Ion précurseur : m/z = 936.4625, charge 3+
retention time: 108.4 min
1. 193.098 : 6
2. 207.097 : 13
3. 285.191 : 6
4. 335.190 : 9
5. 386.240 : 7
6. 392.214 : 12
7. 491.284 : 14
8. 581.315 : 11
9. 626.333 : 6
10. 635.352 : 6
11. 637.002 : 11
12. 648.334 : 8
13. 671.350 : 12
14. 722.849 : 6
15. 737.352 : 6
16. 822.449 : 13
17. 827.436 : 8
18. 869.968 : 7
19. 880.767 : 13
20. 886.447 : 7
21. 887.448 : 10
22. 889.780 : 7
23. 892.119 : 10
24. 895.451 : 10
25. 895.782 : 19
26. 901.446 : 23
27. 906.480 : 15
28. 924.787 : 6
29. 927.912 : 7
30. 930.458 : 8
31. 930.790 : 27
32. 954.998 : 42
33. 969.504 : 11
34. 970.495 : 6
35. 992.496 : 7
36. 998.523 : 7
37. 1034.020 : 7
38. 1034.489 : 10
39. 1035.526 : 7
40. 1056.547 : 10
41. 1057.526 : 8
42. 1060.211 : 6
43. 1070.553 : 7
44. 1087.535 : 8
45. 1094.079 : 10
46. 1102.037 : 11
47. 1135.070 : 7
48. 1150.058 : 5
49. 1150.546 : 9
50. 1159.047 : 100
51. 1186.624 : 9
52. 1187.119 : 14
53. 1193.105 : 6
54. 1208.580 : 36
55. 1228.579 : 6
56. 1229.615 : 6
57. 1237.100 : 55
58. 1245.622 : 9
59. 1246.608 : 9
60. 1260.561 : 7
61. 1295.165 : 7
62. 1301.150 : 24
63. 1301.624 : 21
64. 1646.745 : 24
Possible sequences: {"SMDNMTVRVPETVADARQSIDVGKTS": "probable, 90%"}
PTMs: none; Elemental formula: C114H195N35O43S2; Precursor error: +2.4 ppm; Intensity explained: 48%; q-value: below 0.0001; Protein: Adrenodoxin, mitochondrial (FDX1, P10109); Protein positions: 159-184; Protein's organism: Homo sapiens; Stretches of unproven order: S1-M2, D3-V9, P10-E11, T12-D15, A16-D21, T25-S26
Identified fragments: 207.097 is y(2); 285.191 is internal VGK; 335.190 is y(3); 386.240 is internal VGKT; 392.214 is y(4); 491.284 is y(5); 581.315 is y(11)++; 887.448 is y(17)++; 930.458 is precursor-H2O+++; 930.790 is precursor-NH3+++; 1034.489 is b(9); 1150.058 is b(21)-H2O++; 1150.546 is b(21)-NH3++; 1159.047 is b(21)++; 1208.580 is b(22)++; 1228.579 is b(23)-NH3++; 1237.100 is b(23)++; 1260.561 is b(11); 1295.165 is y(24)++; 1301.150 is b(24)++; 1646.745 is b(15)

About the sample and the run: Species listed for the study: Homo sapiens and Mus musculus. Protease used: trypsin. The mass spectrometer used for acquisition was Q Exactive.